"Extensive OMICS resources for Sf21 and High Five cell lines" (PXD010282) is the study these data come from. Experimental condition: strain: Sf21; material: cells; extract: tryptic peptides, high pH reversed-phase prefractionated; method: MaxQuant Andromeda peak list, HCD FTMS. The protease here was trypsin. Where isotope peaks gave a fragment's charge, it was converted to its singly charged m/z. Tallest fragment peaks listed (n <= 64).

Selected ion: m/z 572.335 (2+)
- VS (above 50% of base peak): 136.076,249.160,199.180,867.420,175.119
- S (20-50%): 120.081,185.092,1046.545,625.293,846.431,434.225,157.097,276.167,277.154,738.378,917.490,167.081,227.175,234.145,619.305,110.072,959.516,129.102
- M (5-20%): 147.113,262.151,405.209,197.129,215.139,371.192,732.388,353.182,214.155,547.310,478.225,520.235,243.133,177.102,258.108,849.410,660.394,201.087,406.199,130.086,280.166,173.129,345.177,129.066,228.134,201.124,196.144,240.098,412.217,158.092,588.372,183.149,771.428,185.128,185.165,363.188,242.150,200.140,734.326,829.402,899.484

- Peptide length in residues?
  10 residues long.

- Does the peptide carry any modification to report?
  Modifications to report: none.

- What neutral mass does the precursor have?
  The expression (m/z − 1.00728) × 2 evaluates to 1142.655 Da.

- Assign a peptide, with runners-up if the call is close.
  LIEQLIAESK [secure]

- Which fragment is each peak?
  129.102 [y1-H2O+] | 130.086 [y1-NH3+] | 147.113 [y1+] | 199.180 [a2+] | 227.175 [b2+] | 234.145 [y2+] | 345.177 [y3-H2O+] | 353.182 [internal IEQ-H2O] | 363.188 [y3+] | 371.192 [internal IEQ] | 434.225 [y4+] | 547.310 [y5+] | 660.394 [y6+] | 771.428 [y7-NH3+] | 899.484 [y8-H2O+] | 917.490 [y8+]

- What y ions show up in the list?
  y1, y2, y3, y4, y5, y6 and y8.

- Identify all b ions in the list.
  b2.